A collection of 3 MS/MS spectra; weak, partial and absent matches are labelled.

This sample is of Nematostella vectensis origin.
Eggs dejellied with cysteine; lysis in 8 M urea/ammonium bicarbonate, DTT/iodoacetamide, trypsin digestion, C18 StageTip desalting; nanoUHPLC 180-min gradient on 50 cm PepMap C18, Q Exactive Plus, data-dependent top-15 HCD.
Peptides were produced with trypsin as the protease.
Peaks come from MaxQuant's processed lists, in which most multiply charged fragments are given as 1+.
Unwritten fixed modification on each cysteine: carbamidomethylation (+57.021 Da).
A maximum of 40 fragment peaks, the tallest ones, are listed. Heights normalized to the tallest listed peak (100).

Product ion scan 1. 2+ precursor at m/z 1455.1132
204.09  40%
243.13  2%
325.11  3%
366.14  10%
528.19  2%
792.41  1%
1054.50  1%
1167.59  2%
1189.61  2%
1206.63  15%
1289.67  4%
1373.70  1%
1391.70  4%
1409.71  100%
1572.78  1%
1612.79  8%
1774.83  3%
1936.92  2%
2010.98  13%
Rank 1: unknown

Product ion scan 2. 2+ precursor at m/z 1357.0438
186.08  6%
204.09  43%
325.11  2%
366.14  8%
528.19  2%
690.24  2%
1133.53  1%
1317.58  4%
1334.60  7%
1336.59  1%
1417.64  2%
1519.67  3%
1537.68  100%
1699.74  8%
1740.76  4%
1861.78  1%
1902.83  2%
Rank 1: unidentified

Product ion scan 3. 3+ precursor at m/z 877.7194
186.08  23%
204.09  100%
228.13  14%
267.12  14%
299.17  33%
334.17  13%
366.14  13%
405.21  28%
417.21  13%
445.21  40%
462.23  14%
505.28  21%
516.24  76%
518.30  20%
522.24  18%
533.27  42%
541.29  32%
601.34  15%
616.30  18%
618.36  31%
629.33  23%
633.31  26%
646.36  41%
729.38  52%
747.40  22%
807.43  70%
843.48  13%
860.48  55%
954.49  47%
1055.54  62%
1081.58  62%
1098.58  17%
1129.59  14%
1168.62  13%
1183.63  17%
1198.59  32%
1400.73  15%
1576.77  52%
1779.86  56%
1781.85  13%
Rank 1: YMN[Glycan:HexNAc2Hex4]LTFPDFTVTK (prob. 90%)
Mods: an N-glycan of composition HexNAc2Hex4 on N3
Bond coverage: 4 of 12
From protein: Beta-hexosaminidase (NEMVEDRAFT_v1g237718, A7RET7)
Stretches of unproven order: Y1-N3, P7-K13
Marked peaks:
* 807.43 = y7
* 954.49 = y8
* 1055.54 = y9
* 1168.62 = y10
* 522.24 = b4
* 267.12 = a2
* 186.08 = ox HexNAc-H2O
* 204.09 = ox HexNAc
* 366.14 = ox HexHexNAc
* 1576.77 = Y0
* 1779.86 = Y1